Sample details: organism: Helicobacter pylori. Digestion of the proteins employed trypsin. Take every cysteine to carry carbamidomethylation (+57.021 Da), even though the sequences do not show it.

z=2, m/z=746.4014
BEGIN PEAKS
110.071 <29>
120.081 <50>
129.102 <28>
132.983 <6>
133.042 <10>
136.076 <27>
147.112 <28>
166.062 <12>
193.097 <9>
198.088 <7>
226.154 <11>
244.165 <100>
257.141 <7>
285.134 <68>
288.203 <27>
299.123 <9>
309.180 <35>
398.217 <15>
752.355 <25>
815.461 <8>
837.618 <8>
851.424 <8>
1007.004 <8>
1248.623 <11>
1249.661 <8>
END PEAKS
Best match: FHIVHGDTLLDPK (90%)
Error: +0.1 ppm; Explained intensity: 63%; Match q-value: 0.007; Species: Helicobacter pylori; Precursor neutral mass: 1490.788 Da; Order not shown by the fragments: F1-H2, V4-D11
Annotated peaks: 147.112 (y1) | 244.165 (y2) | 285.134 (b2) | 398.217 (b3) | 1248.623 (b11) | 129.102 (y1-H2O) | 226.154 (y2-H2O) | 257.141 (a2) | 110.071 (H immonium) | 120.081 (F immonium)